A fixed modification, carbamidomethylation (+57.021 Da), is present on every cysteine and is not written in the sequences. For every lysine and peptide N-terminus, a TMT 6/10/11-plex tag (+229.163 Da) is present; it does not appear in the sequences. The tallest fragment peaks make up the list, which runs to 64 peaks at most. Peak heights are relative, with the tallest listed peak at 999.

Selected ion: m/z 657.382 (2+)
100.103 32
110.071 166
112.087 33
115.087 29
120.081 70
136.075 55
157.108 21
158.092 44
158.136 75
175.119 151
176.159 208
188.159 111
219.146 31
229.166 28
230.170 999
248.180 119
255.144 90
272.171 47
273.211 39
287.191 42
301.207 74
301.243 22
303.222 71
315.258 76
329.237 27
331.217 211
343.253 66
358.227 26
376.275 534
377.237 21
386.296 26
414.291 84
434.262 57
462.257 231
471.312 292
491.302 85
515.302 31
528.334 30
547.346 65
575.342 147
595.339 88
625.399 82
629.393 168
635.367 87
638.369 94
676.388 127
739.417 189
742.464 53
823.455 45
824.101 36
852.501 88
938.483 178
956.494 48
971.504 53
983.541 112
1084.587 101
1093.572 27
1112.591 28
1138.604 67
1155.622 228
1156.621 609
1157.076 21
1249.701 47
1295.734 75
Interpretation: TMITFDK
Confidence: very high
PTMs: only the fixed ones; Calculated mass: 1312.7467 Da; Share of listed intensity explained: 46%; Backbone bonds with an ion: 6 of 6; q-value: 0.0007; Protein match: PKD domain-containing protein (NEMVEDRAFT_v1g245806, A7SK47); Order taken from the database: none
Interpreted peaks: 120.081 imm. F, 230.170 tag ion, 303.222 a1, 331.217 b1, 376.275 y1, 434.262 a2, 462.257 b2, 491.302 y2, 547.346 a3, 575.342 b3, 638.369 y3, 676.388 b4, 739.417 y4, 823.455 b5, 852.501 y5, 938.483 b6, 983.541 y6

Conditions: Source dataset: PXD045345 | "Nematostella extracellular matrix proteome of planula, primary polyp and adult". The sample is from Nematostella vectensis. Experimental condition: material: decellularized mesoglea (extracellular matrix). The peptides result from digestion with trypsin. The peptides were measured on Q Exactive.